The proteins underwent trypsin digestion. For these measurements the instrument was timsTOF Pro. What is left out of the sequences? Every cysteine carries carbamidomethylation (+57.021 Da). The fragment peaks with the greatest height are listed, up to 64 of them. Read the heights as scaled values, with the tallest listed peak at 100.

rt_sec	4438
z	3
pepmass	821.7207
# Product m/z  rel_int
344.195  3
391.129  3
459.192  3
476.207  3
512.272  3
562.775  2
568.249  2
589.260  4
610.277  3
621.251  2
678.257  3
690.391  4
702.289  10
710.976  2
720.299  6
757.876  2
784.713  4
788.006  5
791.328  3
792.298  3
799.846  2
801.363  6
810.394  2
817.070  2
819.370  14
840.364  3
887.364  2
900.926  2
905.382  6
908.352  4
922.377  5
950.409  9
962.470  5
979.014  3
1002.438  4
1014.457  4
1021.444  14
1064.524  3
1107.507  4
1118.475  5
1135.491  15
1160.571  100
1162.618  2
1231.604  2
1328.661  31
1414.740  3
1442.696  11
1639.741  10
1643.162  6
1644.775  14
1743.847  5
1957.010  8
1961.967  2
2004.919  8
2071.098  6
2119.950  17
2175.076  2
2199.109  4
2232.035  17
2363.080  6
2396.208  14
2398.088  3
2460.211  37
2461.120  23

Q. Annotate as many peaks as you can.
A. 962.470 y7, 1160.571 y9 +PT, 1231.604 y10 +A, 1328.661 y11 +P, 1442.696 y12 +N, 1644.775 y14 +MA, 1743.847 y15 +V, 2004.919 y17 +CT, 2119.950 y18 +D, 344.195 b3 +VML, 720.299 b6 +DCT, 819.370 b7 +V, 950.409 b8 +M, 1021.444 b9 +A, 1135.491 b10 +N, 702.289 b6-H2O, 801.363 b7-H2O, 1118.475 b10-NH3

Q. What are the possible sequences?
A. VMLDCTVMANPAPTYTWDHLK
Certainty: very strong

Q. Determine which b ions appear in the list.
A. b3, b6, b7, b8, b9 and b10.

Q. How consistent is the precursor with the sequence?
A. Theoretical m/z = 821.7217, thus error = -1.2 ppm.

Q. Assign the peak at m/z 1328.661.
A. m/z 1328.661, ion y11, the last 11 residues (PAPTYTWDHLK), charge 1+.